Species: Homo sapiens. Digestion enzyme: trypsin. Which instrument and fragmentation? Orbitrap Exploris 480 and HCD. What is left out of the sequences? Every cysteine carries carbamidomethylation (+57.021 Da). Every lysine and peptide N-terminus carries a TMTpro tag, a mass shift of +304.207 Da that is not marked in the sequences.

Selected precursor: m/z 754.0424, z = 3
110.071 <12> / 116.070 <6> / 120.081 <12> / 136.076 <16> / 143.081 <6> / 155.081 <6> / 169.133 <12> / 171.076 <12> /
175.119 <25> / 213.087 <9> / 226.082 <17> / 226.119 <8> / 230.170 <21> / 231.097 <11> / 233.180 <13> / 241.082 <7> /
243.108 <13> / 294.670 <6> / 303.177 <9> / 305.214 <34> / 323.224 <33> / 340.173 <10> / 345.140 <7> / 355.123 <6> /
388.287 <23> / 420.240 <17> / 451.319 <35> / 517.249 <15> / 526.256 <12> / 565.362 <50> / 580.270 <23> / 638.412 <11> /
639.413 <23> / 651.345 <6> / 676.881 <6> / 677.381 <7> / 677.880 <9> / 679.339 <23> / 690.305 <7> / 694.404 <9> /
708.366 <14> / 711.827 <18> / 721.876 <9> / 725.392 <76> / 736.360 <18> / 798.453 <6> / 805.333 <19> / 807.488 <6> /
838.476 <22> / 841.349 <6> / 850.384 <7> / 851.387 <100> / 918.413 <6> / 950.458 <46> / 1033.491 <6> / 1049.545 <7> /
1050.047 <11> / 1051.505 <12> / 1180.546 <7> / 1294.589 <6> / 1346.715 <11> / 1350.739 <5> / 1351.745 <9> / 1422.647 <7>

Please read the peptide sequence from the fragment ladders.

For precursor m/z 754.0424 and charge 3+: neutral mass 2259.105 Da.

y ladder (C-terminus first), start = water + proton (19.018):
y1 451.319: +432.301 = K(+304.21)
y2 565.362: +114.043 = N
y3 725.392: +160.030 = C(+57.02)
y4 838.476: +113.084 = L/I
Intact peptide (MH+) less the final y ion: 1421.64 = residues left unassigned

With a proton (1.007) as the starting point, the b ladder from the N-terminus reads:
b1 420.240: +419.233 = D with the terminal +304.21
b2 580.270: +160.030 = C(+57.02)
b3 679.339: +99.069 = V
b4 736.360: +57.021 = G
b5 851.387: +115.027 = D
b6 950.458: +99.071 = V
b7 1051.505: +101.047 = T
b8 1180.546: +129.041 = E
b9 1294.589: +114.043 = N
b10 1422.647: +128.058 = Q

Matched to DCVGDVTENQICNK, 2259.112 Da calc. Telling L from I takes more than these masses.

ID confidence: almost certain
What each peak is: [(851.387, "b5"), (725.392, "y3"), (565.362, "y2"), (950.458, "b6"), (451.319, "y1"), (305.214, "tag ion"), (679.339, "b3"), (580.270, "b2"), (838.476, "y4"), (736.360, "b4"), (420.240, "b1"), (708.366, "y3-NH3"), (243.108, "internal NQ"), (1051.505, "b7"), (231.097, "internal TE"), (213.087, "internal TE-H2O"), (345.140, "internal TEN"), (1180.546, "b8"), (1422.647, "b10"), (651.345, "a3"), (1033.491, "b7-H2O"), (1294.589, "b9")]